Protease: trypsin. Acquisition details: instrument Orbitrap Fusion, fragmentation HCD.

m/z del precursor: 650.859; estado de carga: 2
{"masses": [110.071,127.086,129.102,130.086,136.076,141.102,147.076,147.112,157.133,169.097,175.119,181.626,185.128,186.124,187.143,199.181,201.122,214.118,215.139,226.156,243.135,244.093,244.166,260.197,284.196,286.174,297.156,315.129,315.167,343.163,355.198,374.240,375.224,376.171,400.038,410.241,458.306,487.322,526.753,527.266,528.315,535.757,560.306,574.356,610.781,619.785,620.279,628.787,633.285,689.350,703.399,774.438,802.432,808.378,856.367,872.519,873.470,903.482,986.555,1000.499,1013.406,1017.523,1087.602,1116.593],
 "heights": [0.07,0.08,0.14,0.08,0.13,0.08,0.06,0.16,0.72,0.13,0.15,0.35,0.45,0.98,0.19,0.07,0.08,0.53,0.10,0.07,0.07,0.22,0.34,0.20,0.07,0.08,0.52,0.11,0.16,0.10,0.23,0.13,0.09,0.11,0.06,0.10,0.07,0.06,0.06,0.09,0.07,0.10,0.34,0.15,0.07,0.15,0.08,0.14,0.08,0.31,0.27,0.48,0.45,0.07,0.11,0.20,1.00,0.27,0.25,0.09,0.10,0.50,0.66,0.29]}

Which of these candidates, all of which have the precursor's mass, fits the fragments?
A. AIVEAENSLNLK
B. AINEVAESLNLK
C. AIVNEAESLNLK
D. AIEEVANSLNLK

C, namely AIVNEAESLNLK.

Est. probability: 99%
Fragment annotation:
  129.102 y1-H2O
  130.086 y1-NH3
  147.112 y1
  157.133 a2
  185.128 b2
  260.197 y2
  284.196 b3
  297.156 int. SLN-H2O
  315.129 int. NEA
  315.167 int. SLN
  343.163 int. VNE
  374.240 y3
  487.322 y4
  574.356 y5
  703.399 y6
  774.438 y7
  903.482 y8
  1000.499 y9-NH3
  1017.523 y9
  1116.593 y10